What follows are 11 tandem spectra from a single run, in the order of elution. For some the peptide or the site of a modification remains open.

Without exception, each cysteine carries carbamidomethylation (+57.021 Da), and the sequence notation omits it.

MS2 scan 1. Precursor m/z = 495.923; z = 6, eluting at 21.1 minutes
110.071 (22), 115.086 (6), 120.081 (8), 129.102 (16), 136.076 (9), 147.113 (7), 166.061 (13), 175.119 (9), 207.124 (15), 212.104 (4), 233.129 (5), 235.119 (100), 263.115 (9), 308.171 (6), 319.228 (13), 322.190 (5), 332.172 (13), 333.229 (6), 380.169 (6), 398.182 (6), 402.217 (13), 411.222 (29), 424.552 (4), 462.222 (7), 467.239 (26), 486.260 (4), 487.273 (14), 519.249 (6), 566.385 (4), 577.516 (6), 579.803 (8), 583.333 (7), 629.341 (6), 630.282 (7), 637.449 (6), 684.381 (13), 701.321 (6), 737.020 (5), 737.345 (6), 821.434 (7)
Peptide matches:
1. RKIPAVPNGTAAHGEAEPHGGHSGPELQR (0.60)
2. something unlisted (0.40)
Peak annotations:
- 110.071: imm H
- 175.119: y1+
- 333.229: b6++
- 424.552: y12+++
- 566.385: b5+
- 737.020: y22+++

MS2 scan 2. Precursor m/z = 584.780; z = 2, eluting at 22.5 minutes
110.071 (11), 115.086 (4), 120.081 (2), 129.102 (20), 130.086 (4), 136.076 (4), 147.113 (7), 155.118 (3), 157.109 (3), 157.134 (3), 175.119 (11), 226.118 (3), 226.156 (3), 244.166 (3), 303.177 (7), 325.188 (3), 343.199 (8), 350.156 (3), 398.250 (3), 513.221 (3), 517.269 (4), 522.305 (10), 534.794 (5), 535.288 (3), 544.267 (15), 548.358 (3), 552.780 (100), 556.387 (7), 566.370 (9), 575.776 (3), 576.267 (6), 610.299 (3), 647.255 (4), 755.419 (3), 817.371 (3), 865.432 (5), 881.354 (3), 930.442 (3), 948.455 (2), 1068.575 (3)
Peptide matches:
1. RNNM[Oxidation]DFSIR (0.90)
PTMs: oxidation on M4 | Cleavages seen: 3 of 8
Peak annotations:
- 120.081: imm F
- 157.109: y1-H2O+
- 175.119: y1+
- 522.305: y4+
- 552.780: precursor-CH4SO++
- 575.776: precursor-H2O++
- 576.267: precursor-NH3++
- 647.255: b5+
- 881.354: b7+
- 930.442: b8-CH4SO+
- 948.455: y8-CH4SO+

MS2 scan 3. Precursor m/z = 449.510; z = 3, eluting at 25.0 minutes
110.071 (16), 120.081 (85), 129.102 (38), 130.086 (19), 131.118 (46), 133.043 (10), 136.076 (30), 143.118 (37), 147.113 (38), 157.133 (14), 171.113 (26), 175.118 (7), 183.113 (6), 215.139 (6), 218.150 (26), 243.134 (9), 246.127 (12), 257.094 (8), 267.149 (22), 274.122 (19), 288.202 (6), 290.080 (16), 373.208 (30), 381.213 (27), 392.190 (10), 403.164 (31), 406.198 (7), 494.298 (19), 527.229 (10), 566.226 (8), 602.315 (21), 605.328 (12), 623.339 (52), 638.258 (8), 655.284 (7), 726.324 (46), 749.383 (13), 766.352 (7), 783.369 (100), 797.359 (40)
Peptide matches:
1. NEGQDAMMYCK (0.60)
2. something unlisted (0.40)
Peak annotations:
- 129.102: y1-H2O+
- 130.086: y1-NH3+
- 133.043: imm C(cam)
- 136.076: imm Y
- 147.113: y1+
Probably co-isolated: LCELYAK (2+, m/z 448.73): y2+ 218.150, b2+ 274.122, y3+ 381.213, b3+ 403.164, y4+ 494.298, y5+ 623.339, y6+ 783.369

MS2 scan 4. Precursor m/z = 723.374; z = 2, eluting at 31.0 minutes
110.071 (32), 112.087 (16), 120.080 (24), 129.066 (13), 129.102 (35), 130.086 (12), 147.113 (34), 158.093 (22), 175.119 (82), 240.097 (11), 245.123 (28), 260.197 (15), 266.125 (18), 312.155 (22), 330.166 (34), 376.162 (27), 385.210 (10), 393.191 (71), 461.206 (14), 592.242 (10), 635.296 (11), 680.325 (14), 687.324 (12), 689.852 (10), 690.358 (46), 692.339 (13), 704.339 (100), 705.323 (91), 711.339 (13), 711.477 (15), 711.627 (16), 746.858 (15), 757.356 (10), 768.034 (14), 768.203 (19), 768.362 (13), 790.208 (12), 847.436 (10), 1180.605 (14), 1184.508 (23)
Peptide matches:
1. HQSFVLVGETGSGK (0.90)
PTMs: none | Cleavages seen: 4 of 13
Peak annotations:
- 110.071: imm H
- 120.080: imm F
- 129.102: y1-H2O+
- 130.086: y1-NH3+
- 147.113: y1+
- 266.125: b2+
- 635.296: y7+
- 847.436: y9+
- 1180.605: y12+

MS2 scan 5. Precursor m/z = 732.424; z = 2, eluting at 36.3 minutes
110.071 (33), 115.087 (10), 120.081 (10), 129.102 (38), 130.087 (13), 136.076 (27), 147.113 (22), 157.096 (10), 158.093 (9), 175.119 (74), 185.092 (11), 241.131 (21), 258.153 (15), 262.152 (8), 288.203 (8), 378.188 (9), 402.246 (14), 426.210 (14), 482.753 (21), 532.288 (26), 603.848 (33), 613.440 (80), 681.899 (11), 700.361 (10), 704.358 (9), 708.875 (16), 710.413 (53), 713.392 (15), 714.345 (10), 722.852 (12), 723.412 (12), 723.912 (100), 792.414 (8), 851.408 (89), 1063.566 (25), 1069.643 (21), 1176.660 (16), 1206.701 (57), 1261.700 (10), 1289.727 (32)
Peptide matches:
1. TRHNNLDLVIIR (0.99)
PTMs: none | Cleavages seen: 8 of 11
Peak annotations:
- 110.071: imm H
- 158.093: y1-NH3+
- 175.119: y1+
- 241.131: b2-NH3+
- 258.153: b2+
- 288.203: y2+
- 378.188: b3-NH3+
- 426.210: b7++
- 482.753: b8++
- 532.288: b9++
- 603.848: y10++
- 613.440: y5+
- 681.899: y11++
- 723.412: precursor-H2O++
- 723.912: precursor-NH3++
- 851.408: b7+
- 1063.566: b9+
- 1069.643: y9+
- 1176.660: b10+
- 1206.701: y10+
- 1289.727: b11+

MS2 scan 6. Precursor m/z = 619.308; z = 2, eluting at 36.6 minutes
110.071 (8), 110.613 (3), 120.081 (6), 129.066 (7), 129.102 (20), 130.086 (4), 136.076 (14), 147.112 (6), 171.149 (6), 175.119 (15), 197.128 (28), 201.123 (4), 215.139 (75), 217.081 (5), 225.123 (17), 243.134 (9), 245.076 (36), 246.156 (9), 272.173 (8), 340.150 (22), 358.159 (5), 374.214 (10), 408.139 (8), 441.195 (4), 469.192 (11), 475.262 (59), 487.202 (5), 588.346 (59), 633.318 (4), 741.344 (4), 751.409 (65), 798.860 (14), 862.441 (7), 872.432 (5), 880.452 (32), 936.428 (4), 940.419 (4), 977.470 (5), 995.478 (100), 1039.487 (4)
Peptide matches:
1. EIDEYITQAR (0.99)
PTMs: none | Cleavages seen: 8 of 9
Peak annotations:
- 136.076: imm Y
- 175.119: y1+
- 215.139: a2+
- 217.081: int(DE-CO)
- 225.123: b2-H2O+
- 243.134: b2+
- 245.076: int(DE)
- 246.156: y2+
- 340.150: b3-H2O+
- 358.159: b3+
- 374.214: y3+
- 408.139: int(DEY)
- 469.192: b4-H2O+
- 475.262: y4+
- 487.202: b4+
- 588.346: y5+
- 751.409: y6+
- 862.441: y7-H2O+
- 880.452: y7+
- 977.470: y8-H2O+
- 995.478: y8+

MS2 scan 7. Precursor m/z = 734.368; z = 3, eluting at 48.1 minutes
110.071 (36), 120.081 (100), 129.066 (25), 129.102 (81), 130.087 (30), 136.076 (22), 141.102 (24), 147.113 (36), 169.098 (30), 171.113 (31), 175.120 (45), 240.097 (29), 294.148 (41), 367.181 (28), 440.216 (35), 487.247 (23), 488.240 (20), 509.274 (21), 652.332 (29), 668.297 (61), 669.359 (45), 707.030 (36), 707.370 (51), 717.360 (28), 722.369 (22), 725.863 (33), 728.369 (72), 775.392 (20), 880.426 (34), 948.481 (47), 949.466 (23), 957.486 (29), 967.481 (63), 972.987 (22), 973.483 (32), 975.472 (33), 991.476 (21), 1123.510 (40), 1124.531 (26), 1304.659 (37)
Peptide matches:
1. QQSIKPGPELGGEFPVQDM[Oxidation]K (0.90)
PTMs: oxidation on M19 | Cleavages seen: 6 of 19 | Protein match: MAP kinase-activating death domain protein (Madd, Q80U28)
Peak annotations:
- 120.081: imm F
- 129.102: y1-H2O+
- 130.087: y1-NH3+
- 147.113: y1+
- 171.113: int(LG)
- 240.097: b2-NH3+
- 294.148: y2+
- 367.181: y6++
- 440.216: b4-NH3+
- 652.332: b13-H2O++
- 669.359: y6-CH4SO+
- 725.863: b14-H2O++
- 728.369: precursor-H2O+++
- 880.426: y7+
- 948.481: b9-NH3+
- 972.987: y18++
- 973.483: y18++ 13C
- 1123.510: y10+
- 1304.659: b13-NH3+

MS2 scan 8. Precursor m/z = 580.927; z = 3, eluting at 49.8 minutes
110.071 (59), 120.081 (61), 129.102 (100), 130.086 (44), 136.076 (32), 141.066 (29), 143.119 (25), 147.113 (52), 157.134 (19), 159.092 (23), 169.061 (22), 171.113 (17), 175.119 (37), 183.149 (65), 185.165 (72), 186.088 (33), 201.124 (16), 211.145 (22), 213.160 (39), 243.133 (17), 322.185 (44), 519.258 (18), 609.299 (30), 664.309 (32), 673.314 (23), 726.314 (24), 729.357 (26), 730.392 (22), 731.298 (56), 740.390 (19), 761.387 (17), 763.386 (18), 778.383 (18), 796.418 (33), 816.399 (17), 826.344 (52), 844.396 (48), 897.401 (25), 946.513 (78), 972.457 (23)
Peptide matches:
1. DGRWSELAGCTADFR (0.99)
PTMs: only the fixed ones | Cleavages seen: 7 of 14 | Protein match: Vesicular integral-membrane protein VIP36 (Lman2, Q9DBH5)
Peak annotations:
- 120.081: imm F
- 159.092: imm W
- 175.119: y1+
- 322.185: y2+
- 609.299: y5+
- 731.298: b6+
- 816.399: a7+
- 826.344: y7+
- 844.396: b7+
- 897.401: y8+
- 972.457: b9+

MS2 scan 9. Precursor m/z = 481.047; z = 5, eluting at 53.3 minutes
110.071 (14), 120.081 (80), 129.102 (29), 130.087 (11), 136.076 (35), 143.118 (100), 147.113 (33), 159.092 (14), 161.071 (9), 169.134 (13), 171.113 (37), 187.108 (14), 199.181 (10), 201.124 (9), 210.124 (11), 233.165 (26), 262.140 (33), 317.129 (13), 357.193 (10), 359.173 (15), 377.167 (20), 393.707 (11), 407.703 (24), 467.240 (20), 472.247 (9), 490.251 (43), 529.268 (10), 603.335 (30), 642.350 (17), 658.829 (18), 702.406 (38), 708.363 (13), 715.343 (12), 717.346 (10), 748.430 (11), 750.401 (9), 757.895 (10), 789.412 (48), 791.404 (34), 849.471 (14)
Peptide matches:
1. LSGIAAENMVVTDVYNHRFHK (0.90)
PTMs: none | Cleavages seen: 6 of 20 | Protein match: Ubiquitin carboxyl-terminal hydrolase 4 (Usp4, P35123)
Peak annotations:
- 110.071: imm H
- 120.081: imm F
- 129.102: y1-H2O+
- 130.087: y1-NH3+
- 136.076: imm Y
- 147.113: y1+
- 201.124: b2+
- 642.350: b7+
- 658.829: y10++
- 708.363: y11++
- 757.895: y12++

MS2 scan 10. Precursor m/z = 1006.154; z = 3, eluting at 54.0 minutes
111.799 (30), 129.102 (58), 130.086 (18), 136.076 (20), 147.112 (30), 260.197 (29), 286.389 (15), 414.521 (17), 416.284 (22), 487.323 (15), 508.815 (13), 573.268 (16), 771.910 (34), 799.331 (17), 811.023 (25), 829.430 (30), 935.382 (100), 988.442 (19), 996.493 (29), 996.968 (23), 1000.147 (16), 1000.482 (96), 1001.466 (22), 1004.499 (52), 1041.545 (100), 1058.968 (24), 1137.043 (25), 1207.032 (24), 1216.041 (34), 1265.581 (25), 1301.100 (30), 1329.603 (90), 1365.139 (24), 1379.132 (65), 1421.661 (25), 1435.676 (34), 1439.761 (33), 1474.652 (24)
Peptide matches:
1. NSFERGEDPLVDDQNERDINSVAGVLK (0.90)
PTMs: none | Cleavages seen: 12 of 26
Peak annotations:
- 129.102: y1-H2O+
- 130.086: y1-NH3+
- 147.112: y1+
- 260.197: y2+
- 416.284: y4+
- 487.323: y5+
- 573.268: b10++
- 771.910: y14++
- 829.430: y15++
- 935.382: b8+
- 1000.147: precursor-H2O+++
- 1000.482: precursor-NH3+++
- 1001.466: b17++
- 1041.545: y19++
- 1058.968: b18++
- 1207.032: b21-H2O++
- 1216.041: b21++
- 1265.581: b22++
- 1301.100: b23++
- 1329.603: b24++
- 1379.132: b25++
- 1435.676: b26++
- 1474.652: b13+

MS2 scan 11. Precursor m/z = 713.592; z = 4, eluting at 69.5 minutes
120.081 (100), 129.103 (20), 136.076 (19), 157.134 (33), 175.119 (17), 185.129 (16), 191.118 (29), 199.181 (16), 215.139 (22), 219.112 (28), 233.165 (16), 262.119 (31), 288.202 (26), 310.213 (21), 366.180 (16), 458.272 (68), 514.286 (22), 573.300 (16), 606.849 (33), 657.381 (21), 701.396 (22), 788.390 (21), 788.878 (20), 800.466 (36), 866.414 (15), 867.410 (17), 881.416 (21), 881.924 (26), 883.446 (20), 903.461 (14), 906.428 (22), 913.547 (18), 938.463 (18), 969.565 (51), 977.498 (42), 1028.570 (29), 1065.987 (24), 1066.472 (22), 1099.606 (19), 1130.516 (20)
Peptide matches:
1. FAFLLESTMNEYIEQRKPCDTMK (0.60)
2. something unlisted (0.40)
Peak annotations:
- 120.081: imm F
- 129.103: y1-H2O+
- 136.076: imm Y
- 191.118: a2+
- 219.112: b2+
- 366.180: b3+
- 906.428: y14++
- 1065.987: y17++
- 1130.516: y18++

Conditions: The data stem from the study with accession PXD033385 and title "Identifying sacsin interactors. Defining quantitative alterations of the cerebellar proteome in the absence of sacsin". Species in the dataset: Homo sapiens and Mus musculus. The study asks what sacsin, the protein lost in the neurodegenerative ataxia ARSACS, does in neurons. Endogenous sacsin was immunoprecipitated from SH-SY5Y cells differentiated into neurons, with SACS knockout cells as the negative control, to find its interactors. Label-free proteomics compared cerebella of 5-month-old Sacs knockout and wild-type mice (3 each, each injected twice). The sample: strain: C57BL/6; material: cerebellum; genotype: wild type; extract: whole tissue lysate (8 M urea); method: Orbitrap Exploris 480. Protein digestion was performed with trypsin. Tandem mass spectra were obtained by HCD.